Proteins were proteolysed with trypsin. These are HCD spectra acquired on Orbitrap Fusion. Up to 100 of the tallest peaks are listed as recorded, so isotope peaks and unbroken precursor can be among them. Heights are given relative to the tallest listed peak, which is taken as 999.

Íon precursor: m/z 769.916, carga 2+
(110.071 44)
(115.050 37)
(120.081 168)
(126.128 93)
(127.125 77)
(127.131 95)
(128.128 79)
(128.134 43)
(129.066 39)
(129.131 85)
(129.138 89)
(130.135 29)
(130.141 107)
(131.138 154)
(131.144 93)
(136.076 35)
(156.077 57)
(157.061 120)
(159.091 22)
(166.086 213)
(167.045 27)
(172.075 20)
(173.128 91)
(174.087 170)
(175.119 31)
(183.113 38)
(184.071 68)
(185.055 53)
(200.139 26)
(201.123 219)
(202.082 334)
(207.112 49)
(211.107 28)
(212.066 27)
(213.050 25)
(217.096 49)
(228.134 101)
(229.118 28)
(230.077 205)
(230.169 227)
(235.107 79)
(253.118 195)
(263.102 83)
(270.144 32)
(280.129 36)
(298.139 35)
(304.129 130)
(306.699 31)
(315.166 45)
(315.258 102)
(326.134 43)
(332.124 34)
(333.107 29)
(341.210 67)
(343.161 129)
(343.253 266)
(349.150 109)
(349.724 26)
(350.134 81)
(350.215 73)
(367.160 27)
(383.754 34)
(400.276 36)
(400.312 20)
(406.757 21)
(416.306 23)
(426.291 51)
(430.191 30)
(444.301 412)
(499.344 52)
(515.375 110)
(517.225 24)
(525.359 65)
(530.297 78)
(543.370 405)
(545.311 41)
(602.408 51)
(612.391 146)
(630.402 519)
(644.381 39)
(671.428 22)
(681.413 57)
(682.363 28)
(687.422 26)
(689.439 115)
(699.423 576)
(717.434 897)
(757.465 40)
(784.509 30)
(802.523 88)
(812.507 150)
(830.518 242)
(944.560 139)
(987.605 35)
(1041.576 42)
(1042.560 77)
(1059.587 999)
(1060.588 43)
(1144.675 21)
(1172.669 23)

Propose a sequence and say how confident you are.
[TMT6plex]-ITVSSINDINSF - near certain

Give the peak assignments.
imm(F) 120.081, tag reporter 126.128, tag reporter 127.125, tag reporter 127.131, tag reporter 128.128, tag reporter 128.134, tag reporter 129.131, tag reporter 129.138, tag reporter 130.135, tag reporter 130.141, tag reporter 131.138, tag reporter 131.144, y1 166.086, TV-CO internal 173.128, NS-CO internal 174.087, TV-H2O internal 183.113, NS-H2O internal 184.071, IN-CO internal 200.139, TV internal 201.123, NS internal 202.082, IN internal 228.134, DI internal 229.118, ND internal 230.077, intact tag 230.169, y2-H2O 235.107, y2 253.118, SIN internal 315.166, a1 315.258, IND internal 343.161, b1 343.253, y3-H2O 349.150, y3-NH3 350.134, y3 367.160, a2 416.306, b2-H2O 426.291, SIND internal 430.191, b2 444.301, a3 515.375, b3-H2O 525.359, b3 543.370, a4 602.408, b4-H2O 612.391, b4 630.402, a5 689.439, b5-H2O 699.423, b5 717.434, a6 802.523, b6-H2O 812.507, b6 830.518, b7 944.560, b8-H2O 1041.576, b8-NH3 1042.560, b8 1059.587, b8 M+1 1060.588, a9 1144.675, b9 1172.669

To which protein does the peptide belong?
IGF-II mRNA-binding protein, isoform L (Imp, M9NF14), residues 263 to 274.